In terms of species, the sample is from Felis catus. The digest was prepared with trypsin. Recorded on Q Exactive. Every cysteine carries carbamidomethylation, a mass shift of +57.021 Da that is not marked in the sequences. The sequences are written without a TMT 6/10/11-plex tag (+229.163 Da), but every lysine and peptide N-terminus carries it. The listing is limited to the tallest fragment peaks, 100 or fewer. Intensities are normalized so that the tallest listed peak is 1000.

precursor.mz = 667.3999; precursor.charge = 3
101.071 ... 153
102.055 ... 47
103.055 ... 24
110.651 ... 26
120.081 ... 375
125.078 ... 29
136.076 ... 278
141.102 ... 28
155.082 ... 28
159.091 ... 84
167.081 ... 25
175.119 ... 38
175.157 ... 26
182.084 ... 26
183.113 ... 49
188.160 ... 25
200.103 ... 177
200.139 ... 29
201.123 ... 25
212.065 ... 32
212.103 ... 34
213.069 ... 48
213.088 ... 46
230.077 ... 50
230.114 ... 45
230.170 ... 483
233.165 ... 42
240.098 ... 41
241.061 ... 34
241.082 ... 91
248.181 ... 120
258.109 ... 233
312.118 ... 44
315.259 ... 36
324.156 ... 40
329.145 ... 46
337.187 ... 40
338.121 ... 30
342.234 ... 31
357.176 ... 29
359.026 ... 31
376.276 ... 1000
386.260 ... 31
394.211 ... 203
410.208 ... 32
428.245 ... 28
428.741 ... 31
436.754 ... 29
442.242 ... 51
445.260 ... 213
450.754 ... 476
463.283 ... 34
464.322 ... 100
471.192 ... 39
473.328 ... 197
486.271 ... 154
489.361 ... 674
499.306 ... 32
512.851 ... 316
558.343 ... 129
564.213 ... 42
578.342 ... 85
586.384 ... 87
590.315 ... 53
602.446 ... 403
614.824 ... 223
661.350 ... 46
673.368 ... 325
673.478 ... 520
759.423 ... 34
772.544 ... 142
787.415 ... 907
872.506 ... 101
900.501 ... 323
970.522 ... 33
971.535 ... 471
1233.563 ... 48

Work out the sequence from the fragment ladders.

The precursor at m/z 667.3999 with charge 3+ has a neutral mass of 1999.178 Da.

y ions, from the C-terminus, starting at water plus a proton (19.018):
y1 376.276: +357.258 = K(+229.16)
y2 489.361: +113.085 = L/I
y3 602.446: +113.085 = L/I
y4 673.478: +71.032 = A
y5 772.544: +99.066 = V
End of the y ladder to MH+: 1227.64 = a gap, left open

b ions: N-terminus first, starting mass one proton (1.007):
b2 445.260: +444.253 = possibly N + T, or Q + S, after taking off the terminal +229.16
b3 558.343: +113.083 = L/I
b4 673.368: +115.025 = D
b5 787.415: +114.047 = N
b6 900.501: +113.086 = L/I
b7 971.535: +71.034 = A

Across the two ladders, b 971.535 to the complement of y 772.544: 257.11 = possibly A + W, or E + Q

So far the sequence reads <444.253>LDNLA<257.11>VALLK, with masses in place of the unread parts. L is written for L/I.

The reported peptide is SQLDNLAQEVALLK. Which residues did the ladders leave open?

444.253 Da is (+229.16)-SQ, whose residues add up to 444.254.
257.11 Da is QE, whose residues add up to 257.101.
The whole peptide comes to 1999.172 Da, against 1999.178 measured.

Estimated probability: 99%
Fragment assignments:
376.276 → y1
787.415 → b5
489.361 → y2
673.478 → y4
230.170 → intact tag
971.535 → b7
602.446 → y3
673.368 → b4
900.501 → b6
258.109 → int(QE)
445.260 → b2
200.103 → int(AQ)
101.071 → immonium Q
772.544 → y5
558.343 → b3
872.506 → a6
230.077 → int(DN)
102.055 → immonium E
329.145 → int(AQE)
230.114 → int(QE-CO)
240.098 → int(QE-H2O)
759.423 → a5
357.176 → int(QLD)